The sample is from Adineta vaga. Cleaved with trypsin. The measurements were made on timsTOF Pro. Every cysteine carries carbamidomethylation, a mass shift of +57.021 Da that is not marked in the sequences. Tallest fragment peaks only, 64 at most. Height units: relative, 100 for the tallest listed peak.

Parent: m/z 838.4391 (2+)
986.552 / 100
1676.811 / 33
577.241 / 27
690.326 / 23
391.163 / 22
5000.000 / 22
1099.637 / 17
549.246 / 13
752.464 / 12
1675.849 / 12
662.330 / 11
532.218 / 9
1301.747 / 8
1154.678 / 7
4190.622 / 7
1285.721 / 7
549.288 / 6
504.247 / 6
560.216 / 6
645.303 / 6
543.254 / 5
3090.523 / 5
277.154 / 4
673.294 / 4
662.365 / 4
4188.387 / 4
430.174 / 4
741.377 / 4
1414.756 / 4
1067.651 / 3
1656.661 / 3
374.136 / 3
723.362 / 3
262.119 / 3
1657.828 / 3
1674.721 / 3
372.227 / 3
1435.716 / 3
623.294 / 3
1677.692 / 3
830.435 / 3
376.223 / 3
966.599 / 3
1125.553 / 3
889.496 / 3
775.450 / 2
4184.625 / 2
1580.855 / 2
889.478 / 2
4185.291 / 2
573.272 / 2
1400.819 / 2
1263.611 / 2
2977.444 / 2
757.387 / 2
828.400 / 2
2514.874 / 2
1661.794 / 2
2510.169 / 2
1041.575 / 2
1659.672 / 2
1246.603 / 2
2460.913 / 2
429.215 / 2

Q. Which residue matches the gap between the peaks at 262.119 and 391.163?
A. A difference of 129.044 is observed; it matches glutamate (E), residue mass 129.043.

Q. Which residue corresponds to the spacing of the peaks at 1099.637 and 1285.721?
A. The distance between the peaks is 186.084, which fits the residue mass of tryptophan (W), 186.079.

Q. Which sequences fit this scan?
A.
1) FNEWIPNIISSEVK [0.99]

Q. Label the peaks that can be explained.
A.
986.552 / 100 [y9+]
1676.811 / 33 [unassigned]
577.241 / 27 [b4+]
690.326 / 23 [b5+]
391.163 / 22 [b3+]
5000.000 / 22 [unassigned]
1099.637 / 17 [y10+]
549.246 / 13 [a4+]
752.464 / 12 [unassigned]
1675.849 / 12 [unassigned]
662.330 / 11 [a5+]
532.218 / 9 [unassigned]
1301.747 / 8 [unassigned]
1154.678 / 7 [unassigned]
4190.622 / 7 [unassigned]
1285.721 / 7 [y11+]
549.288 / 6 [y5+]
504.247 / 6 [unassigned]
560.216 / 6 [b4-NH3+]
645.303 / 6 [unassigned]
543.254 / 5 [int(NEWI)]
3090.523 / 5 [unassigned]
277.154 / 4 [unassigned]
673.294 / 4 [b5-NH3+]
662.365 / 4 [unassigned]
4188.387 / 4 [unassigned]
430.174 / 4 [int(NEW)]
741.377 / 4 [unassigned]
1414.756 / 4 [y12+]
1067.651 / 3 [unassigned]
1656.661 / 3 [unassigned]
374.136 / 3 [b3-NH3+]
723.362 / 3 [unassigned]
262.119 / 3 [b2+]
1657.828 / 3 [unassigned]
1674.721 / 3 [unassigned]
372.227 / 3 [unassigned]
1435.716 / 3 [unassigned]
623.294 / 3 [unassigned]
1677.692 / 3 [unassigned]
830.435 / 3 [unassigned]
376.223 / 3 [unassigned]
966.599 / 3 [unassigned]
1125.553 / 3 [unassigned]
889.496 / 3 [y8+]
775.450 / 2 [y7+]
4184.625 / 2 [unassigned]
1580.855 / 2 [unassigned]
889.478 / 2 [unassigned]
4185.291 / 2 [unassigned]
573.272 / 2 [unassigned]
1400.819 / 2 [unassigned]
1263.611 / 2 [unassigned]
2977.444 / 2 [unassigned]
757.387 / 2 [unassigned]
828.400 / 2 [unassigned]
2514.874 / 2 [unassigned]
1661.794 / 2 [unassigned]
2510.169 / 2 [unassigned]
1041.575 / 2 [unassigned]
1659.672 / 2 [unassigned]
1246.603 / 2 [unassigned]
2460.913 / 2 [unassigned]
429.215 / 2 [int(EWI)]
Looks chimeric with: IYVFSTTLPIAVAPGK, 2+, precursor 838.99. Ions: 277.154 (b2+), 372.227 (y4+), 376.223 (b3+), 752.464 (y8+), 966.599 (y10+), 1067.651 (y11+), 1154.678 (y12+), 1301.747 (y13+), 1400.819 (y14+)